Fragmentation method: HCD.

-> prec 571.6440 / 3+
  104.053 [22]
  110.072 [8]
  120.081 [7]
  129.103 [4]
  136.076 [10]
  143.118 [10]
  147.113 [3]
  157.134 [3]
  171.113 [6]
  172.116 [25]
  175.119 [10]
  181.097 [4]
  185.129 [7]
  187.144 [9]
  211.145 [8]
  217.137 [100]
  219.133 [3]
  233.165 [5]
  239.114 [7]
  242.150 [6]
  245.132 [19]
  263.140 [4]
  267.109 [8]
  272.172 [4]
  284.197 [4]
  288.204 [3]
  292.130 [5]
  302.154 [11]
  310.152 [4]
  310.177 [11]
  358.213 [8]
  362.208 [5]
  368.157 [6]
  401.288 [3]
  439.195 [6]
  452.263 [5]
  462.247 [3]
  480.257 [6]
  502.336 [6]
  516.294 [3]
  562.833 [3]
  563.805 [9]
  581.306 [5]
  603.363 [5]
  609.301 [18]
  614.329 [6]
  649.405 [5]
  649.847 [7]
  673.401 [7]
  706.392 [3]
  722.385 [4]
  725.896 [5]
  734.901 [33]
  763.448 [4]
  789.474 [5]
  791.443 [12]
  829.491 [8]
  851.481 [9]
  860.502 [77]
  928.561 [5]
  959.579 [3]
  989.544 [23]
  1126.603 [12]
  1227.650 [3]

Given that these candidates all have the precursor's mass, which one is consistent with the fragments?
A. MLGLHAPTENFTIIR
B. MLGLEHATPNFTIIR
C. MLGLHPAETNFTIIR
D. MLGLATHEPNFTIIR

(D)

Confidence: 99%
Fragment ions: 217.137 -> a2, 860.502 -> y7, 734.901 -> y13++, 989.544 -> y8, 104.053 -> immonium M, 245.132 -> b2, 791.443 -> y14++, 1126.603 -> y9, 302.154 -> b3, 175.119 -> y1, 143.118 -> internal LG-CO, 563.805 -> y9++, 267.109 -> internal HE, 110.072 -> immonium H, 649.847 -> y11++, 239.114 -> internal TH, 120.081 -> immonium F, 185.129 -> internal LA, 439.195 -> internal ATHE, 502.336 -> y4, 171.113 -> internal LG, 614.329 -> y10++, 368.157 -> internal THE, 242.150 -> internal GLA, 362.208 -> internal FTI, 649.405 -> y5, 725.896 -> y13-H2O++, 284.197 -> internal LGL, 310.152 -> internal ATH, 763.448 -> y6, 288.204 -> y2, 1227.650 -> y10, 157.134 -> internal LA-CO, 401.288 -> y3, 706.392 -> y12++